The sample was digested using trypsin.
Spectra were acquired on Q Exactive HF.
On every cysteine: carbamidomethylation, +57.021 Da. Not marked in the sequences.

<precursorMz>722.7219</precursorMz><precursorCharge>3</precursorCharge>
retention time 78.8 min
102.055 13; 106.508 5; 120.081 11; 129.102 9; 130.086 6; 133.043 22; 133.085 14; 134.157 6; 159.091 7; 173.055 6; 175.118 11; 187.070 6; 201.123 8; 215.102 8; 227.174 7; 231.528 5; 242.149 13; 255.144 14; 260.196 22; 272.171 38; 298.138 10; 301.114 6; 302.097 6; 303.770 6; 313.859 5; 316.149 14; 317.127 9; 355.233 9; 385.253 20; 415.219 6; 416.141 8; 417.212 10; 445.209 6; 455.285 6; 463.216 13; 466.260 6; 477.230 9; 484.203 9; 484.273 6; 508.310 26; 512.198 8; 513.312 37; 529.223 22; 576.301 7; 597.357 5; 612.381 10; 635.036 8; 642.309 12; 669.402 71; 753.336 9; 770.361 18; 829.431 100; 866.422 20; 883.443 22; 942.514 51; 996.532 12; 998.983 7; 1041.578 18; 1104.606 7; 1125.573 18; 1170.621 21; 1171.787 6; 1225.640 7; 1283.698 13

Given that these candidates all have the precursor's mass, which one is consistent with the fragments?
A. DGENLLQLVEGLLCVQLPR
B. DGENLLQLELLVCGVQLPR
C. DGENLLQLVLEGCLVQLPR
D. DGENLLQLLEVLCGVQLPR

DGENLLQLLEVLCGVQLPR, option D. How many b and y ions does each candidate match? 13 for A, 18 for B, 14 for C and 21 for D.

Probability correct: 99%
Interpreted peaks:
imm. E	102.055
imm. C(cam)	133.043
b2	173.055
y1	175.118
int GE	187.070
int LL	227.174
int LQ	242.149
y2-NH3	255.144
y2	272.171
int GEN	301.114
b3	302.097
int CGV	317.127
int LLQ	355.233
y3	385.253
y7++	415.219
b4	416.141
int LLEV	455.285
int QLLE	484.273
b5-NH3	512.198
y4	513.312
b5	529.223
y5	612.381
b6	642.309
y6	669.402
b7-NH3	753.336
b7	770.361
y7	829.431
b8-NH3	866.422
b8	883.443
y8	942.514
b9	996.532
y9	1041.578
b10	1125.573
y10	1170.621
y11	1283.698